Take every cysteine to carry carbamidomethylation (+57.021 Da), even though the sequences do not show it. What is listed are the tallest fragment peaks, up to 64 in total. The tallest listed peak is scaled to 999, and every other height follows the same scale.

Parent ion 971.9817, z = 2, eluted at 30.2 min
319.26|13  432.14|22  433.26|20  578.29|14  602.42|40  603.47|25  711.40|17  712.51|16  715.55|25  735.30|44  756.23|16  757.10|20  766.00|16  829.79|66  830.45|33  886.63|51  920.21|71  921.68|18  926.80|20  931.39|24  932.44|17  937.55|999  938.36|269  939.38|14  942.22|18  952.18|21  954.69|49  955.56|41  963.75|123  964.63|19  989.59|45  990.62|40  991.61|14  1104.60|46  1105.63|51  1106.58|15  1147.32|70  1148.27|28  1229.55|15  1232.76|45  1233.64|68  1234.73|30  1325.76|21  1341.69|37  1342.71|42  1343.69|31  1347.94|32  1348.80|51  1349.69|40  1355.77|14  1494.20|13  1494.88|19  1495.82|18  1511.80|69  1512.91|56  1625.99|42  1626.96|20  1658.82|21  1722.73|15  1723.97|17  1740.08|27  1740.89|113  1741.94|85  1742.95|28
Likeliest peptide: ATLFYDKDCNLGLLDGK
Estimated confidence: 0.99
PTMs: only the fixed ones; Chemical formula: C86H135N21O28S; Precursor error: -0.9 ppm; Cleavages seen: 7 of 16; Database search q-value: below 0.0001; Organism: Eubacterium limosum; Neutral mass: 1941.949 Da; Residues whose order the peaks leave open: A1-D6, C9-N10, G12-L13, D15-K17
Assigned peaks: y3 319.26, y6 602.42, b6 711.40, y7 715.55, b8-NH3 937.55, b8-NH3 13C 938.36, y9 989.59, y10 1104.60, y11 1232.76, b11 1341.69, b13 1511.80, b13 13C 1512.91

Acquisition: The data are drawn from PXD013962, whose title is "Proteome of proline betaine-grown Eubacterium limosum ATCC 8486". Species: Eubacterium limosum. Protease used: trypsin. Instrument for these spectra: Orbitrap Fusion. Fragment tolerance: 0.5 m/z.